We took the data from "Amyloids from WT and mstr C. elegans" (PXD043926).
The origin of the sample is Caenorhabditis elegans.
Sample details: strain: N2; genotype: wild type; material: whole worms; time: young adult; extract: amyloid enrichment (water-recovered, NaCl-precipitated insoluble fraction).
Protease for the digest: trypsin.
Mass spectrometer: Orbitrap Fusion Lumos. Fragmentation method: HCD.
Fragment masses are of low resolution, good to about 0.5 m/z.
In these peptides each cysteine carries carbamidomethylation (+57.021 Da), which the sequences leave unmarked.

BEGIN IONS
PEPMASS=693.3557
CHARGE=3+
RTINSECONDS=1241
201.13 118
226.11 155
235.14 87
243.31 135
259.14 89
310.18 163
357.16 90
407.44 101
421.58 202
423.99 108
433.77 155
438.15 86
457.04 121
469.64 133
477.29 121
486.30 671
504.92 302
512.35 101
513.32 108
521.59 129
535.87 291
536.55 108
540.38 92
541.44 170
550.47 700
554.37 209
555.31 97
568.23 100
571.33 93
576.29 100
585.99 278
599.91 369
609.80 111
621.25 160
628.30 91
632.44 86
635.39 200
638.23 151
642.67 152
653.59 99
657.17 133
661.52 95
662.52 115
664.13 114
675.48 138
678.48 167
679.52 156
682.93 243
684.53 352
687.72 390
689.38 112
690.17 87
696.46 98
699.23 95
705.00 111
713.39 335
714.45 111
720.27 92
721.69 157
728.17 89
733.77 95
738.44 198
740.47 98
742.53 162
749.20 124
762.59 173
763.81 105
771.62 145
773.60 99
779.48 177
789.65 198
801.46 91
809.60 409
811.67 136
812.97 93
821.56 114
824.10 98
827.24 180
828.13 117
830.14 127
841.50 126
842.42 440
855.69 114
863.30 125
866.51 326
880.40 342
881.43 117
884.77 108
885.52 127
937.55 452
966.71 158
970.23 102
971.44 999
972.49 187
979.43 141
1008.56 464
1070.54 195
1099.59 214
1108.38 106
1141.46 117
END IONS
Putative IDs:
1. RQVEEAEEVAASNLNKYK: 99%
Elemental formula: C88H144N26O32 | Error: +0.6 ppm | Intensity explained: 34% | Source protein: Myosin-3 (myo-3, P12844) | Protein positions: 1893-1910 | Protein's organism: Caenorhabditis elegans | Measured neutral mass: 2077.045 Da
Peak assignments: y2 (310.18), y6 (779.48), y7 (866.51), y8 (937.55), y9 (1008.56), y9^2 (504.92), y10^2 (554.37), b4 (513.32), b6 (713.39), b7 (842.42), b8 (971.44), b8^2 (486.30), b9 (1070.54), b9^2 (535.87), b10^2 (571.33), b17^2 (966.71), p-18^3 (687.72), b6 isotope (714.45), b8 isotope (972.49)